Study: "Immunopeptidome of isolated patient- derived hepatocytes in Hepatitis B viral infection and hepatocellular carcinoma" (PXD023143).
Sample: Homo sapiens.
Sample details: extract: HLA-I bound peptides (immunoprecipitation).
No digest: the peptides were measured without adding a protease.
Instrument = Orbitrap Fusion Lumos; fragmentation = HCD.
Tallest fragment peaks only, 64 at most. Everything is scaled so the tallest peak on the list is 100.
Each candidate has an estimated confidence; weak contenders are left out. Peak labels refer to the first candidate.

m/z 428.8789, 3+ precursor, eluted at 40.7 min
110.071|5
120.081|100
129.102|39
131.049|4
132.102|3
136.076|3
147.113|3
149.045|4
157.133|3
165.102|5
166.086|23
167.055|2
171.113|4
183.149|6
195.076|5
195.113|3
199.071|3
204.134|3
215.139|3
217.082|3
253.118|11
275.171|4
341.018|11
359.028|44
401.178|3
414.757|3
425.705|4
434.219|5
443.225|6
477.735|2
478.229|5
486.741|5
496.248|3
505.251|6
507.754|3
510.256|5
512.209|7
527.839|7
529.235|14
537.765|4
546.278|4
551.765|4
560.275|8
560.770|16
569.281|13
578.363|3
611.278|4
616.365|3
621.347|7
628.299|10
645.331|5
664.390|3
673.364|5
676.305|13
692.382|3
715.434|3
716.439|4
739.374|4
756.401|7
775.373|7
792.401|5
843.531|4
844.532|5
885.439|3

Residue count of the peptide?
The peptide has 10 residues.

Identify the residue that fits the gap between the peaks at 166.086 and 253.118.
The distance between the peaks is 87.032, which fits the residue mass of serine (S), 87.032.

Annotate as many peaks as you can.
imm. F = 120.081, y(1) = 166.086, y(9)-NH3^2 = 560.770, internal-QRED = 529.235, b(5) = 676.305, y(9)^2 = 569.281, y(2) = 253.118, b(9)^2 = 560.275, b(6) = 775.373, y(8)^2 = 505.251, y(4) = 510.256, b(9)-NH3^2 = 551.765, internal-RED = 401.178, b(8)-H2O^2 = 507.754, internal-ES = 217.082, internal-ES-H2O = 199.071, y(8)-H2O^2 = 496.248

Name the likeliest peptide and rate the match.
1) FQREDVKESF, probability 0.99
Probable second peptide in the scan: KTPIKVELVAGK/3 at m/z 428.28, with y(1) = 147.113, y(2) = 204.134, y(3) = 275.171, y(6) = 616.365, y(7) = 715.434, y(8) = 843.531